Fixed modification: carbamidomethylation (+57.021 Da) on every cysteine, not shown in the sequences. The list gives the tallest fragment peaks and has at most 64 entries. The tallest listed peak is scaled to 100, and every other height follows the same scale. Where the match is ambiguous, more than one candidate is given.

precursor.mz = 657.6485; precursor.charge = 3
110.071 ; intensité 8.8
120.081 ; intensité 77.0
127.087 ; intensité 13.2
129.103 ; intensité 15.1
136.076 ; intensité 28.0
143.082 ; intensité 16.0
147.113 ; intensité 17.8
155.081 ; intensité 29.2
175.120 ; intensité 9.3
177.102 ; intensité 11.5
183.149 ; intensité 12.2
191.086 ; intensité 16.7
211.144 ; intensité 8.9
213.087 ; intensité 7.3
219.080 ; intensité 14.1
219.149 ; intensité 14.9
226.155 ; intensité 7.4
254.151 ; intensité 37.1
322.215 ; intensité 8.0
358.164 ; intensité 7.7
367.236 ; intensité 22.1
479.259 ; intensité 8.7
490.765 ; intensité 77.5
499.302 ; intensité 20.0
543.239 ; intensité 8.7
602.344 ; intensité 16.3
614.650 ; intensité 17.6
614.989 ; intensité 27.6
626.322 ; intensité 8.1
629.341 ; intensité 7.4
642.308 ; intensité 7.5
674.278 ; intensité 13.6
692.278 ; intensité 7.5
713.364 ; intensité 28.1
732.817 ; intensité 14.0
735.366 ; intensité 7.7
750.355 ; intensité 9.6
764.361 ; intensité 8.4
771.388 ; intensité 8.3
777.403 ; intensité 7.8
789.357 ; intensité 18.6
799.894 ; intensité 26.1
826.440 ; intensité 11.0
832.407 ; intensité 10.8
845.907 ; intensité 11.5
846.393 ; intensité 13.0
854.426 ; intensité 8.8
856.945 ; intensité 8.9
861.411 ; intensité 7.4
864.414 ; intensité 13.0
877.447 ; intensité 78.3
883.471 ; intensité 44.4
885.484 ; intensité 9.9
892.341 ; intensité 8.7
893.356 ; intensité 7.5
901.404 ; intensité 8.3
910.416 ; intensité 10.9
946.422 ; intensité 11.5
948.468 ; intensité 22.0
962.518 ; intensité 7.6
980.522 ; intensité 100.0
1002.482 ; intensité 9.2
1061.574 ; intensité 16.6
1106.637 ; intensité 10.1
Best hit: SMMN[+0.9840]GGLAEVPGLSFNFAK
Confidence: 0.90
Chemical formula: C87H135N21O27S2
Matched intensity: 43%
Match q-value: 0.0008
From protein: Peroxisomal multifunctional enzyme type 2 (Hsd17b4, P51660)
Taxon: Mus musculus
Measured neutral mass: 1969.924 Da
Order taken from the database: S1-M2, M3-L7, A8-V10, S14-F15, N16-A18
Peaks accounted for: 120.081 = F immonium, 129.103 = y(1)-H2O, 147.113 = y(1), 191.086 = a(2), 219.080 = b(2), 254.151 = internal VPG, 367.236 = internal VPGL, 479.259 = y(4), 490.765 = y(9)++, 692.278 = b(7), 713.364 = y(6), 826.440 = y(7), 883.471 = y(8), 962.518 = y(9)-H2O, 980.522 = y(9), 1061.574 = y(10)-H2O

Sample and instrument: The sample was taken from Mus musculus. Conditions of this sample: material: primary myoblasts; genotype: floxed control (Tnf flox); time: 2 days differentiation; extract: nuclear protein fraction. Protein cleavage by trypsin. The instrument in this experiment was Orbitrap Exploris 480; ions were fragmented by HCD.